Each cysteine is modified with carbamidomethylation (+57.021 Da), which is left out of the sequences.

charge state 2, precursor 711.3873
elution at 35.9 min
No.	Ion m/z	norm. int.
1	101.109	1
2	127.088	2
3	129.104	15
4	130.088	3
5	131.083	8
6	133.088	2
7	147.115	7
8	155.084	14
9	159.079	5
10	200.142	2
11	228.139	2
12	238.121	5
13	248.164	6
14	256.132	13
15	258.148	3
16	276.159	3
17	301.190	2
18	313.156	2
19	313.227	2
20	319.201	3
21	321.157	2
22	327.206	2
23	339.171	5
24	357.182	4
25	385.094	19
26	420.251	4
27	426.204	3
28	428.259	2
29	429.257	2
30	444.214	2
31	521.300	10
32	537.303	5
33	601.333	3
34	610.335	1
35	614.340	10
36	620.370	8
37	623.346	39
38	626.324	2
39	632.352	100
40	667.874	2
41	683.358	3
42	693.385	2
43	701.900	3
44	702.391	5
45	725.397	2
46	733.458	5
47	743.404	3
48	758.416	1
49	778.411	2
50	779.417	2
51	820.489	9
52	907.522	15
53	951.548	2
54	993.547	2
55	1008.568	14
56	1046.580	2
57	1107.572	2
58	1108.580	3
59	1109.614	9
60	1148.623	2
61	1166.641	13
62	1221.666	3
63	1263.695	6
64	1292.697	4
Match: SAPGTTSSLVTTATK
Estimated confidence: 0.99
Other possibilities: none in contention
Modifications: none
Elemental formula: C59H104N16O24
Calculated monoisotopic mass: 1420.7409 Da
Precursor mass error: +13.4 ppm
Explained intensity: 75%
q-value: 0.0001
Measured neutral mass: 1420.760 Da
Order taken from the database: none
Marked peaks:
* 101.109 = imm. K
* 127.088 = int. PG-28
* 129.104 = y1-18
* 130.088 = y1-17
* 131.083 = a2
* 147.115 = y1
* 155.084 = int. PG
* 159.079 = b2
* 228.139 = a3
* 238.121 = b3-18
* 248.164 = y2
* 256.132 = b3
* 301.190 = y3-18
* 313.156 = b4
* 319.201 = y3
* 357.182 = int. PGTT
* 420.251 = y4
* 444.214 = int. PGTTS
* 521.300 = y5
* 620.370 = y6
* 623.346 = y13-18^2
* 632.352 = y13^2
* 667.874 = y14^2
* 733.458 = y7
* 820.489 = y8
* 907.522 = y9
* 1008.568 = y10
* 1109.614 = y11
* 1148.623 = y12-18
* 1166.641 = y12
* 1263.695 = y13

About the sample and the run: The sample: material: bacterial cells; medium: meat simulation medium; time: exponential growth phase. Digestion protease: trypsin. Fragmentation was carried out by HCD, with Q Exactive HF-X as the instrument.